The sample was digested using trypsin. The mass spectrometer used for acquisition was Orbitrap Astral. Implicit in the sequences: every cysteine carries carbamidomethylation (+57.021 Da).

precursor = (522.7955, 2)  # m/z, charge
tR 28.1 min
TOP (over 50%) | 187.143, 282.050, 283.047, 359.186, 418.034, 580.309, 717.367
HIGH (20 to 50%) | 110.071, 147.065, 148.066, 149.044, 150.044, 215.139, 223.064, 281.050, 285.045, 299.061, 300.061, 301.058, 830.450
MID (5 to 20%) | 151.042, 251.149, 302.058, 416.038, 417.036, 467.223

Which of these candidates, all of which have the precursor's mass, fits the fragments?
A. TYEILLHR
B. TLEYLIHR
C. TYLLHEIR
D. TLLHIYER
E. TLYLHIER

D

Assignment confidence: 98%
Peak annotations: 110.071 [H immonium]; 187.143 [a2]; 215.139 [b2]; 359.186 [y5++]; 467.223 [y3]; 580.309 [y4]; 717.367 [y5]; 830.450 [y6]